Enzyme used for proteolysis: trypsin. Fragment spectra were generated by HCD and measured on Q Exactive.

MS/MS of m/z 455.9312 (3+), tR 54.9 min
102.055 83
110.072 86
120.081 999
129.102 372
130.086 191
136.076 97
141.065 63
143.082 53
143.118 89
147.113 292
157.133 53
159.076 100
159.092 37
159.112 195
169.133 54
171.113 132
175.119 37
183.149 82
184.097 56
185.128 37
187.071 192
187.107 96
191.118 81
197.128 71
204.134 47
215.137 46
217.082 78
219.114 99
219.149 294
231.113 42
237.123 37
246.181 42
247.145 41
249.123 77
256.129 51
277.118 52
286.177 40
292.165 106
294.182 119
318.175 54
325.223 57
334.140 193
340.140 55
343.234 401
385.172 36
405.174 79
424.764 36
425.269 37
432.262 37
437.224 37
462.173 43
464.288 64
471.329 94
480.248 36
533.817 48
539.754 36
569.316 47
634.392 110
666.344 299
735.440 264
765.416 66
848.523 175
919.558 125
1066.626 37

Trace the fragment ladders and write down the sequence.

The neutral mass of the precursor (m/z 455.9312, 3+) is 1364.772 Da.

For the y series, read from the C-terminus and start from water plus a proton (19.018):
y1 147.113: +128.095 = K
y2 246.181: +99.068 = V
y3 343.234: +97.053 = P
y4 471.329: +128.095 = K
y5 634.392: +163.063 = Y
y6 735.440: +101.048 = T
y7 848.523: +113.083 = L/I
y8 919.558: +71.035 = A
y9 1066.626: +147.068 = F
Taking the last y ion from MH+ leaves 299.15 = a gap that fits L/I + W (order open)

Combined: [299.15]FALTYKPVK. These steps give only the mass of each gap. I and L are not distinguished.

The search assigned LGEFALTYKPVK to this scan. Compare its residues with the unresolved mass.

299.15 = LGE (calculated 299.148)
Total: 1364.770 Da calculated, 1364.772 Da from the precursor.

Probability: 99%
Annotation: immonium E = 102.055; immonium F = 120.081; y1-H2O = 129.102; y1-NH3 = 130.086; immonium Y = 136.076; a2 = 143.118; y1 = 147.113; internal AL-CO = 157.133; internal GE-CO = 159.076; internal PV-CO = 169.133; b2 = 171.113; internal AL = 185.128; internal GE = 187.071; internal FA-CO = 191.118; internal PV = 197.128; internal LT = 215.137; internal FA = 219.114; y2 = 246.181; internal EF-CO = 249.123; internal EF = 277.118; internal ALT = 286.177; internal YK = 292.165; y3-H2O = 325.223; internal GEF = 334.140; y3 = 343.234; internal GEFA = 405.174; y7++ = 424.764; y7++ M+1 = 425.269; y4 = 471.329; y9++ = 533.817; y5 = 634.392; y6 = 735.440; y7 = 848.523; y8 = 919.558; y9 = 1066.626